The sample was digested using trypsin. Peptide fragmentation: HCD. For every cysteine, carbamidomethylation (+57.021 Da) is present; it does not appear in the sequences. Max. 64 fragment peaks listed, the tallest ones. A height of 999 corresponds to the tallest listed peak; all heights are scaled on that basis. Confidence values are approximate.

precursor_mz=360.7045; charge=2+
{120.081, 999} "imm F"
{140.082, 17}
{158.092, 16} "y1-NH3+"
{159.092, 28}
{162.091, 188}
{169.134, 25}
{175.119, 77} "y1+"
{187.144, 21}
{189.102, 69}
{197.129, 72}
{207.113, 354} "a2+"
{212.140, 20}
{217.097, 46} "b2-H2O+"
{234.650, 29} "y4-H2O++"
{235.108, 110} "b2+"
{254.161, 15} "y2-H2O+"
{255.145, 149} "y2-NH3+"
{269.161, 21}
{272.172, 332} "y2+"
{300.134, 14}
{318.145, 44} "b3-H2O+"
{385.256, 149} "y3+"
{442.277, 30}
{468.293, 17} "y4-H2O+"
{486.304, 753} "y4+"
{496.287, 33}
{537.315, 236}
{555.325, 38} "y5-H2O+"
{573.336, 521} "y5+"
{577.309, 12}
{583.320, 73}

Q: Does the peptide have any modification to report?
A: No reportable modification.

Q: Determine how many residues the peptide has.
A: Residue count: 6.

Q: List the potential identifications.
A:
#1 FSTLPR - very strong

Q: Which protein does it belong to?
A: KN motif and ankyrin repeat domain-containing protein 4 (KANK4, Q5T7N3), residues 66 to 71 (shared; other genes: 1).

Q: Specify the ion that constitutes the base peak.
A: The peak at m/z 120.081 comes from imm F, that is, the immonium ion of phenylalanine.